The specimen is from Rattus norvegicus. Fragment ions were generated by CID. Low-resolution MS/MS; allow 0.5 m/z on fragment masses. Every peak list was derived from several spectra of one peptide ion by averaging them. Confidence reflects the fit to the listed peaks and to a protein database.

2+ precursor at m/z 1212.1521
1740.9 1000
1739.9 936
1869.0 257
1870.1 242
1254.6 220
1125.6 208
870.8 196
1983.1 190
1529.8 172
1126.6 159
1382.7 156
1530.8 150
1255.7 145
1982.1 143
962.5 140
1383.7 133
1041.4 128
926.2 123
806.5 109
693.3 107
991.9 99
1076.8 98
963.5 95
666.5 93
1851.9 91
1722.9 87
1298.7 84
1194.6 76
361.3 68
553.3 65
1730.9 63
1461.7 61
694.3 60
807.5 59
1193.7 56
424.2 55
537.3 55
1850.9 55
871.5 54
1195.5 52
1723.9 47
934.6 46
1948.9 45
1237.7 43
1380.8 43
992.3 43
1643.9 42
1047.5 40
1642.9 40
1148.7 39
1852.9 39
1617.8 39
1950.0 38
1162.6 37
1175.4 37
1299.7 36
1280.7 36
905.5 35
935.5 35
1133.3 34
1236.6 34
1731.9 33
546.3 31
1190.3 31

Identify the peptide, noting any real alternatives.
GTIAVIEPIFKEYGVIFANGER, 99%

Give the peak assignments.
1740.9 [y15 13C]; 1739.9 [y15]; 1869.0 [y16]; 1870.1 [y16 13C]; 1254.6 [y11]; 1125.6 [y10]; 870.8 [y15++]; 1983.1 [y17 13C]; 1529.8 [y13]; 1126.6 [y10 13C]; 1382.7 [y12]; 1530.8 [y13 13C]; 1255.7 [y11 13C]; 1982.1 [y17]; 962.5 [y9]; 1383.7 [y12 13C]; 1041.4 [y18++ or b10]; 926.2 [y16-H2O++]; 806.5 [y7]; 693.3 [y6]; 991.9 [y17++]; 1076.8 [y19++]; 963.5 [y9 13C]; 666.5 [b7-H2O]; 1851.9 [y16-NH3]; 1722.9 [y15-NH3]; 1298.7 [b12]; 361.3 [y3]; 1730.9 [b16]; 1461.7 [b13]; 694.3 [y6 13C]; 807.5 [y7 13C]; 424.2 [b5-H2O]; 537.3 [b6-H2O]; 1850.9 [y16-H2O]; 1723.9 [y15-NH3 13C]; 1237.7 [y11-NH3]; 1643.9 [y14 13C]; 1642.9 [y14]; 1852.9 [y16-NH3 13C]; 1617.8 [b15]; 1299.7 [b12 13C]; 1280.7 [b12-H2O]; 905.5 [y8]; 1133.3 [y20++]; 1236.6 [y11-H2O]; 1731.9 [b16 13C]; 546.3 [y5]